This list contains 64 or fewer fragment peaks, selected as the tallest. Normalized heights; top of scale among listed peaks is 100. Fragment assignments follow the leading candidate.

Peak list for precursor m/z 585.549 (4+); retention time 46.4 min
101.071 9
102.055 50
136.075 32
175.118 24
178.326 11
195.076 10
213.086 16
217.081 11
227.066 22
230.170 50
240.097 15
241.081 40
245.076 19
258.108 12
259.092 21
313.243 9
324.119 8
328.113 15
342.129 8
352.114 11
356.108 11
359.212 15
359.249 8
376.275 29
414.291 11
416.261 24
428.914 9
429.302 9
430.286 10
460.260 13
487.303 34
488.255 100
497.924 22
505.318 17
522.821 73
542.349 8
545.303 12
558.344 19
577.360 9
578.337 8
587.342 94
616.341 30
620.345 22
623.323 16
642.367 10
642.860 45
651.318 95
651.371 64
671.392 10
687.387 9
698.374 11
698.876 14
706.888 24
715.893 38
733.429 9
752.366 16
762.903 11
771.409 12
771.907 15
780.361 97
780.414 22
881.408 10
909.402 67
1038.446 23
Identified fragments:
175.118: y1 +R
416.261: y3 +LQ
545.303: y4 +E
616.341: y5 +A
487.303: y6^2+ +K(+229.16)
522.821: y7^2+ +A
587.342: y8^2+ +E
651.371: y9^2+ +Q
715.893: y10^2+ +E
780.414: y11^2+ +E
359.212: b1 +(+229.16)-E
488.255: b2 +Q(+0.98)
651.318: b3 +Y
780.361: b4 +E
909.402: b5 +E
1038.446: b6 +E
578.337: y8-H2O^2+
642.367: y9-H2O^2+
642.860: y9-NH3^2+
706.888: y10-H2O^2+
771.409: y11-H2O^2+
771.907: y11-NH3^2+
460.260: a2
623.323: a3
752.366: a4
881.408: a5
240.097: EQ-H2O internal
241.081: EE-H2O internal
258.108: EQ internal
259.092: EE internal
429.302: AK(+229.16) internal
558.344: EAK(+229.16) internal
101.071: Imm-Q
102.055: Imm-E
136.075: Imm-Y
230.170: intact tag
Call: (+229.16)-EQ(+0.98)YEEEQEAK(+229.16)AELQR
P(correct): 0.99
Modifications: a TMT 6/10/11-plex tag on the N-terminus, deamidation on Q2 and a TMT 6/10/11-plex tag on K10
Formula: C94[13C]8H161N23[15N]2O37
Calculated monoisotopic mass: 2338.1694 Da
Share of listed intensity explained: 78%
Bonds covered: 13 of 14
Measured neutral mass: 2338.167 Da

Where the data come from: Species: Mus musculus. Sample conditions: strain: C57BL/6J; material: quadriceps muscle; extract: TiO2 phosphopeptide enrichment (acetyl-lysine flow-through); sex: female; mixed groups: young, aged, aged + Corylin, pooled reference. The digestion used trypsin. MS/MS acquired on Orbitrap Fusion Lumos.